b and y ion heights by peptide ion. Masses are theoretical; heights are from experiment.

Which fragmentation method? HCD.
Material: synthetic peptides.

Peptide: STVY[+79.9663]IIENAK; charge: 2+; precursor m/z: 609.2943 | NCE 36
    147.113, Intensität 260 "y1"
    189.087, Intensität 500 "b2"
    218.150, Intensität 220 "y2"
    288.155, Intensität 70 "b3"
    332.193, Intensität 649 "y3"
    461.235, Intensität 709 "y4"
    515.254, Intensität 230 "y8^2"
    531.185, Intensität 200 "b4"
    574.320, Intensität 729 "y5"
    644.269, Intensität 30 "b5"
    687.404, Intensität 649 "y6"
    930.433, Intensität 999 "y7"
    1029.502, Intensität 220 "y8"

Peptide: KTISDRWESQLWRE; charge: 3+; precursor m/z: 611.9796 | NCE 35
    148.060, Intensität 40 "y1"
    230.150, Intensität 30 "b2"
    304.162, Intensität 30 "y2"
    444.240, Intensität 10 "b7^2"
    490.241, Intensität 50 "y3"
    603.325, Intensität 50 "y4"
    616.307, Intensität 10 "b10^2"
    645.323, Intensität 180 "y9^2"
    672.849, Intensität 10 "b11^2"
    702.836, Intensität 40 "y10^2"
    731.383, Intensität 30 "y5"
    746.352, Intensität 320 "y11^2"
    802.894, Intensität 599 "y12^2"
    818.416, Intensität 90 "y6"
    853.418, Intensität 999 "y13^2"
    947.458, Intensität 20 "y7"
    1133.537, Intensität 40 "y8"

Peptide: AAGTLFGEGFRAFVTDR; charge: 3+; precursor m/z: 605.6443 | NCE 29
    143.081, Intensität 170 "b2"
    175.119, Intensität 80 "y1"
    200.103, Intensität 50 "b3"
    301.151, Intensität 80 "b4"
    414.235, Intensität 30 "b5"
    490.262, Intensität 20 "y4"
    534.783, Intensität 90 "y9^2"
    599.304, Intensität 50 "y10^2"
    627.815, Intensität 529 "y11^2"
    637.330, Intensität 10 "y5"
    701.349, Intensität 999 "y12^2"
    708.367, Intensität 20 "y6"
    757.891, Intensität 529 "y13^2"
    808.415, Intensität 130 "y14^2"
    836.926, Intensität 759 "y15^2"
    872.444, Intensität 110 "y16^2"

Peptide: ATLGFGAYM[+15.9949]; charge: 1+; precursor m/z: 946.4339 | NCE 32
    166.053, Intensität 569 "y1"
    173.092, Intensität 40 "b2"
    329.117, Intensität 999 "y2"
    343.198, Intensität 120 "b4"
    400.154, Intensität 100 "y3"
    457.175, Intensität 180 "y4"
    547.287, Intensität 60 "b6"
    604.244, Intensität 100 "y5"
    618.325, Intensität 70 "b7"
    661.265, Intensität 110 "y6"
    774.349, Intensität 60 "y7"

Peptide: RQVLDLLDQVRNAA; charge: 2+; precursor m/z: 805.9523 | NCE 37
    161.092, Intensität 44 "y2"
    285.167, Intensität 67 "b2"
    384.235, Intensität 89 "b3"
    431.236, Intensität 67 "y4"
    477.274, Intensität 67 "b8^2"
    497.319, Intensität 111 "b4"
    530.305, Intensität 44 "y5"
    612.346, Intensität 932 "b5"
    658.363, Intensität 999 "y6"
    668.888, Intensität 178 "b11^2"
    725.430, Intensität 311 "b6"
    725.910, Intensität 89 "b12^2"
    773.390, Intensität 67 "y7"
    838.515, Intensität 244 "b7"
    886.474, Intensität 111 "y8"
    953.541, Intensität 843 "b8"
    999.558, Intensität 755 "y9"
    1081.600, Intensität 178 "b9"
    1114.585, Intensität 133 "y10"
    1180.668, Intensität 89 "b10"
    1227.669, Intensität 155 "y11"
    1326.738, Intensität 178 "y12"
    1454.796, Intensität 111 "y13"

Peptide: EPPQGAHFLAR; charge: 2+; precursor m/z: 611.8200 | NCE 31
    175.119, Intensität 130 "y1"
    227.103, Intensität 90 "b2"
    246.156, Intensität 110 "y2"
    322.187, Intensität 40 "y5^2"
    324.155, Intensität 10 "b3"
    359.240, Intensität 130 "y3"
    386.217, Intensität 50 "y7^2"
    450.246, Intensität 60 "y8^2"
    498.772, Intensität 839 "y9^2"
    506.309, Intensität 230 "y4"
    547.299, Intensität 679 "y10^2"
    643.367, Intensität 330 "y5"
    714.405, Intensität 150 "y6"
    771.426, Intensität 569 "y7"
    899.485, Intensität 230 "y8"
    996.537, Intensität 999 "y9"

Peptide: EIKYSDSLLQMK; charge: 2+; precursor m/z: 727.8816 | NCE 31
    147.113, Intensität 348 "y1"
    243.134, Intensität 123 "b2"
    278.153, Intensität 404 "y2"
    371.229, Intensität 67 "b3"
    406.212, Intensität 292 "y3"
    519.296, Intensität 270 "y4"
    534.292, Intensität 213 "b4"
    589.309, Intensität 22 "b10^2"
    606.818, Intensität 988 "y10^2"
    621.324, Intensität 34 "b5"
    632.380, Intensität 67 "y5"
    654.829, Intensität 11 "b11^2"
    663.360, Intensität 135 "y11^2"
    736.351, Intensität 56 "b6"
    823.383, Intensität 22 "b7"
    834.439, Intensität 202 "y7"
    921.471, Intensität 898 "y8"
    936.467, Intensität 79 "b8"
    1049.551, Intensität 45 "b9"
    1084.534, Intensität 999 "y9"
    1177.610, Intensität 34 "b10"
    1212.629, Intensität 247 "y10"
    1308.650, Intensität 22 "b11"

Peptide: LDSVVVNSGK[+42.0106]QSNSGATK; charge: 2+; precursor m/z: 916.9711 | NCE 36
    147.113, Intensität 170 "y1"
    229.118, Intensität 839 "b2"
    248.160, Intensität 270 "y2"
    316.150, Intensität 999 "b3"
    319.198, Intensität 50 "y3"
    376.219, Intensität 290 "y4"
    415.219, Intensität 440 "b4"
    463.251, Intensität 430 "y5"
    514.287, Intensität 130 "b5"
    577.294, Intensität 320 "y6"
    664.326, Intensität 759 "y7"
    792.385, Intensität 370 "y8"
    962.490, Intensität 160 "y9"
    1019.512, Intensität 460 "y10"
    1106.544, Intensität 500 "y11"
    1220.587, Intensität 799 "y12"
    1319.655, Intensität 500 "y13"
    1418.723, Intensität 250 "y14"

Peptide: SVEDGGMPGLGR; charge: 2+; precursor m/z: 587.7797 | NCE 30
    175.119, Intensität 40 "y1"
    187.108, Intensität 370 "b2"
    232.140, Intensität 70 "y2"
    316.150, Intensität 60 "b3"
    402.246, Intensität 50 "y4"
    431.177, Intensität 30 "b4"
    499.299, Intensität 999 "y5"
    630.339, Intensität 100 "y6"
    687.361, Intensität 140 "y7"
    744.382, Intensität 440 "y8"
    859.409, Intensität 549 "y9"
    988.452, Intensität 689 "y10"

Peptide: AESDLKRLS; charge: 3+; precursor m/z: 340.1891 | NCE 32
    106.050, Intensität 50 "y1"
    201.087, Intensität 120 "b2"
    219.134, Intensität 20 "y2"
    252.169, Intensität 30 "y4^2"
    308.711, Intensität 440 "y5^2"
    366.224, Intensität 160 "y6^2"
    375.235, Intensität 400 "y3"
    409.740, Intensität 170 "y7^2"
    474.261, Intensität 30 "y8^2"
    503.330, Intensität 999 "y4"
    616.414, Intensität 420 "y5"
    731.441, Intensität 190 "y6"
    818.473, Intensität 60 "y7"

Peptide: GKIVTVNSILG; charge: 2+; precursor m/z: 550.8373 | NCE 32
    186.124, Intensität 240 "b2"
    189.123, Intensität 999 "y2"
    299.208, Intensität 110 "b3"
    302.207, Intensität 20 "y3"
    356.721, Intensität 40 "b7^2"
    398.276, Intensität 370 "b4"
    400.237, Intensität 160 "b8^2"
    456.779, Intensität 20 "b9^2"
    499.324, Intensität 160 "b5"
    598.392, Intensität 290 "b6"
    712.435, Intensität 210 "b7"
    799.467, Intensität 709 "b8"
    912.551, Intensität 539 "b9"

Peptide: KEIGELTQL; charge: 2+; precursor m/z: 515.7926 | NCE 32
    132.102, Intensität 639 "y1"
    258.145, Intensität 130 "b2"
    260.160, Intensität 300 "y2"
    335.692, Intensität 30 "b6^2"
    361.208, Intensität 110 "y3"
    371.229, Intensität 380 "b3"
    386.216, Intensität 150 "b7^2"
    428.250, Intensität 70 "b4"
    450.245, Intensität 30 "b8^2"
    474.292, Intensität 20 "y4"
    557.293, Intensität 999 "b5"
    670.377, Intensität 989 "b6"
    771.425, Intensität 490 "b7"
    899.483, Intensität 380 "b8"

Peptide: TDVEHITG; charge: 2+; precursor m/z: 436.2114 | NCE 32
    177.087, Intensität 500 "y2"
    217.082, Intensität 999 "b2"
    291.630, Intensität 90 "b5^2"
    316.150, Intensität 40 "b3"
    348.172, Intensität 150 "b6^2"
    427.230, Intensität 450 "y4"
    445.193, Intensität 50 "b4"
    556.273, Intensität 230 "y5"
    582.252, Intensität 470 "b5"
    655.341, Intensität 350 "y6"
    695.336, Intensität 250 "b6"
    770.368, Intensität 300 "y7"

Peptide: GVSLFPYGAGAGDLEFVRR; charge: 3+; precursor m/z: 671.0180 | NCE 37
    157.097, Intensität 190 "b2"
    175.119, Intensität 240 "y1"
    244.129, Intensität 250 "b3"
    331.220, Intensität 20 "y2"
    357.213, Intensität 40 "b4"
    410.245, Intensität 120 "y6^2"
    496.270, Intensität 10 "y8^2"
    504.282, Intensität 20 "b5"
    531.788, Intensität 20 "y9^2"
    560.299, Intensität 70 "y10^2"
    577.357, Intensität 50 "y4"
    595.817, Intensität 40 "y11^2"
    624.328, Intensität 250 "y12^2"
    705.860, Intensität 240 "y13^2"
    754.386, Intensität 999 "y14^2"
    819.484, Intensität 110 "y6"
    827.920, Intensität 210 "y15^2"
    884.462, Intensität 30 "y16^2"
    927.979, Intensität 80 "y17^2"
    991.532, Intensität 20 "y8"
    1119.591, Intensität 20 "y10"
    1247.649, Intensität 30 "y12"